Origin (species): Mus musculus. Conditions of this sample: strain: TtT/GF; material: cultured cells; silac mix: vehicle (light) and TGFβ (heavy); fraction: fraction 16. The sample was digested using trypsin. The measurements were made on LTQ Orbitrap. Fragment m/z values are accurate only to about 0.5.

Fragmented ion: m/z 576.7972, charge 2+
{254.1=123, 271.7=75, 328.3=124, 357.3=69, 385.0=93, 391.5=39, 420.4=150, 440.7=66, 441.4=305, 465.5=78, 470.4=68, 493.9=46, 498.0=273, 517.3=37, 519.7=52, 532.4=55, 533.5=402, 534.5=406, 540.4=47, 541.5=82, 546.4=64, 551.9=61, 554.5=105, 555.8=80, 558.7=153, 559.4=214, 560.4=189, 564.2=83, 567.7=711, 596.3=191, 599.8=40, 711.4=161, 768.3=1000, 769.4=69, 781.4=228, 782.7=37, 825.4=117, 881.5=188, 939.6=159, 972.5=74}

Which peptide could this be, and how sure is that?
{"ASLLGDMHFR(+6.02)": "99%"}

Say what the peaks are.
254.1 (b3-H2O); 328.3 (y2); 357.3 (a4); 385.0 (y6 2+); 441.4 (y7 2+); 465.5 (y3); 498.0 (y8 2+); 532.4 (y9-H2O 2+); 541.5 (y9 2+); 567.7 (precursor-H2O 2+); 596.3 (y4); 711.4 (y5); 768.3 (y6); 769.4 (y6 isotope); 825.4 (b8); 881.5 (y7); 972.5 (b9)